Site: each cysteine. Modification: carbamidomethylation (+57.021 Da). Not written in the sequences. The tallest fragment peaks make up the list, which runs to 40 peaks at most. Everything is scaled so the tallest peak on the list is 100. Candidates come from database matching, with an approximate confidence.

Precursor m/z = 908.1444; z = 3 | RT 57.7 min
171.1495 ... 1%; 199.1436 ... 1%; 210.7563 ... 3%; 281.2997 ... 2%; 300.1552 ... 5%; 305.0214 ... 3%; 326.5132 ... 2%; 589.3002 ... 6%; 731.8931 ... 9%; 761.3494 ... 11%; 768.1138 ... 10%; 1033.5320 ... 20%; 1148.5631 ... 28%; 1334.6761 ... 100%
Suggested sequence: VVSNFVSQALTNKPITVYGDGQQTR (prob. 60%)
Precursor neutral mass: 2721.411 Da
Peak assignments:
m/z 589.30: y5
m/z 761.35: y7
m/z 1334.68: y12
m/z 731.89: y13++
m/z 199.14: b2
m/z 171.15: a2

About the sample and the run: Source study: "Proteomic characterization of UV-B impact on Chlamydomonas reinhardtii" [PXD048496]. Species of origin: Chlamydomonas reinhardtii. Recorded for this sample: material: cells, membrane-enriched pellet; treatment: control (UV-B blocked); time: 16 h; medium: High Salt Medium. The peptides result from digestion with trypsin. Recorded on Q Exactive HF.